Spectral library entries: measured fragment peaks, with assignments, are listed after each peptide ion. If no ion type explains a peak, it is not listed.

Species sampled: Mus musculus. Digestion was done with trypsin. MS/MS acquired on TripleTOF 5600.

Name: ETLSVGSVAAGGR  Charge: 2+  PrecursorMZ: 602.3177
(213.087,26) = b2-H2O
(272.134,26) = y3-NH3
(289.167,21) = y3
(326.170,53) = b3-H2O
(343.171,26) = y4-NH3
(431.233,42) = y5
(512.279,26) = b5-H2O
(530.296,21) = y6
(674.327,26) = b7
(674.356,90) = y8
(773.431,57) = y9
(860.463,100) = y10
Estimated confidence: very high, 99%

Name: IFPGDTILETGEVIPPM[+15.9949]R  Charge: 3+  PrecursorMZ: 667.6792
(233.169,15) = a2
(261.165,11) = b2
(355.208,5) = y3-CH4SO
(419.210,4) = y3
(452.263,41) = y4-CH4SO
(516.260,100) = y4
(565.345,12) = y5-CH4SO
(597.325,6) = int(PGDTIL)
(629.343,24) = y5
(664.417,4) = y6-CH4SO
(726.384,4) = b7-H2O
(728.416,9) = y6
(744.383,6) = b7
(793.458,3) = y7-CH4SO
(822.404,6) = y15²⁺
(850.481,4) = y8-CH4SO
(857.438,4) = y7
(857.474,4) = b8
(914.481,6) = y8
(951.522,3) = y9-CH4SO
(986.520,5) = b9
(1273.629,3) = b12
(1372.682,6) = b13
(1485.777,3) = b14
Estimated confidence: very high, 99%

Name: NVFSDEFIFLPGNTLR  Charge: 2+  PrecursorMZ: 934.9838
(214.118,29) = b2
(640.336,29) = y6-NH3
(770.454,100) = y7
(839.362,57) = b7
(917.520,80) = y8
(952.448,86) = b8
(1082.497,50) = b9-NH3
(1099.512,43) = b9
(1177.655,43) = y10
(1212.570,58) = b10
(1306.726,43) = y11
(1508.775,23) = y13
Estimated confidence: very high, 99%